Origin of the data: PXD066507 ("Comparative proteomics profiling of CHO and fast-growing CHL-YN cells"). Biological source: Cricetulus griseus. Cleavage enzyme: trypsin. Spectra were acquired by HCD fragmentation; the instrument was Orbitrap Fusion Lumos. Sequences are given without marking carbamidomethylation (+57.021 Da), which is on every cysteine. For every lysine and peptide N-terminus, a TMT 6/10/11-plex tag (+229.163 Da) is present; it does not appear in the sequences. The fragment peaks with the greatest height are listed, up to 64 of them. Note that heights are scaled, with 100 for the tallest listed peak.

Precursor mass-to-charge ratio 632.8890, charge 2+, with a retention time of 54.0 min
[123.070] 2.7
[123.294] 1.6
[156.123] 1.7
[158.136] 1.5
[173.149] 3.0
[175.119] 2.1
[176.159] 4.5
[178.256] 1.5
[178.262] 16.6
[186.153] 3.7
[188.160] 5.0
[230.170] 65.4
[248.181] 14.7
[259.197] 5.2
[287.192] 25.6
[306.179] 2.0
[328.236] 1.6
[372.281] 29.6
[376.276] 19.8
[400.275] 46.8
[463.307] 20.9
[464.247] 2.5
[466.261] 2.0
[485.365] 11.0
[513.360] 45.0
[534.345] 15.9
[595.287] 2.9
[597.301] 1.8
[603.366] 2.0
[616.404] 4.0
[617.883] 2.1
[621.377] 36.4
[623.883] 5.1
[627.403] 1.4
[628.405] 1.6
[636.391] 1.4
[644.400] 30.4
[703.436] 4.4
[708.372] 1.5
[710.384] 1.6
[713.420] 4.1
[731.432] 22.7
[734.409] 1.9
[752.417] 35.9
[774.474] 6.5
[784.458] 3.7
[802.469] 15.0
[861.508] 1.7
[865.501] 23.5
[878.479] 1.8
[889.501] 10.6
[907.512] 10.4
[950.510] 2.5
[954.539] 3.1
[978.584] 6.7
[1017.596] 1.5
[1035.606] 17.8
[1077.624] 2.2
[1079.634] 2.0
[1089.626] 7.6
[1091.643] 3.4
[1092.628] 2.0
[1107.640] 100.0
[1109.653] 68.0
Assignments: 376.276 is y1; 463.307 is y2; 534.345 is y3; 621.377 is y4; 752.417 is y5; 865.501 is y6; 978.584 is y7; 287.192 is b1; 400.275 is b2; 513.360 is b3; 644.400 is b4; 731.432 is b5; 802.469 is b6; 889.501 is b7; 603.366 is y4-H2O; 734.409 is y5-H2O; 713.420 is b5-H2O; 784.458 is b6-H2O; 259.197 is a1; 372.281 is a2; 485.365 is a3; 616.404 is a4; 703.436 is a5; 774.474 is a6; 861.508 is a7; 623.883 is p-H2O++; 230.170 is cleaved tag
Call: GLLMSASK
Certainty: secure
Modifications: only the fixed ones
Calculated mass: 1263.7626 Da
Error: +0.6 ppm
Bond coverage: 7 of 7
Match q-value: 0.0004